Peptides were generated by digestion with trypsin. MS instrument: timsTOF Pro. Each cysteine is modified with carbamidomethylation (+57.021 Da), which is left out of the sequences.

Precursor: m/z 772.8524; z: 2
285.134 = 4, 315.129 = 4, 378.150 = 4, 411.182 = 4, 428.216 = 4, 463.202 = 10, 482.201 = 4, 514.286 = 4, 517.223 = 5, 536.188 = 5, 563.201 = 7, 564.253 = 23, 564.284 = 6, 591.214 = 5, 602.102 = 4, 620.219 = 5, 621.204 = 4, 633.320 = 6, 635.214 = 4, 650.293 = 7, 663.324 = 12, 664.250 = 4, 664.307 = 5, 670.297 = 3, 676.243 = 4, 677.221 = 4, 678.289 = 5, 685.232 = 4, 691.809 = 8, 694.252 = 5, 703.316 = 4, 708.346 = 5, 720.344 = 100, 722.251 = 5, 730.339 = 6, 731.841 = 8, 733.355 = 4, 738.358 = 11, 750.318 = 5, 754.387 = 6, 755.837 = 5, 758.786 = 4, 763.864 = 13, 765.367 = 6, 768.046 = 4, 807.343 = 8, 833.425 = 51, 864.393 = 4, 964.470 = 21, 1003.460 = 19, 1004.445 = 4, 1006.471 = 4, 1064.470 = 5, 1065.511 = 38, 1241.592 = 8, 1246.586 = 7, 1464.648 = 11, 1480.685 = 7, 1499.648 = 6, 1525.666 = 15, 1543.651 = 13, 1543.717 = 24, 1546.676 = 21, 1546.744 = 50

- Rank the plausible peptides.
  GSTSM[Oxidation]TMLGVTCQR [probable, 90%]

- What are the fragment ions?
  y6 720.344 | y7 833.425 | y9 1065.511 | y4 564.253 | y8 964.470 | y5 663.324 | y3 463.202 | b8-H2O 807.343 | y12-H2O++ 691.809 | y11++ 650.293 | b6-CH4SO 517.223 | b7-H2O 694.252 | b11-H2O 1064.470 | b4-H2O 315.129 | y6-NH3 703.316

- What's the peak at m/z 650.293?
  The annotation at m/z 650.293 is y11++, which stands for the last 11 residues (SMTMLGVTCQR), charge 2+.

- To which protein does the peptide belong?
  Plasminogen (A0A8C7VDQ1, Oncorhynchus mykiss), residues 503 to 516; the same sequence is also encoded elsewhere (other genes: 8).

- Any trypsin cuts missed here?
  Zero.

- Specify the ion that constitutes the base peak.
  The m/z 720.344 peak is y6, meaning the last 6 residues (GVTCQR), charge 1+.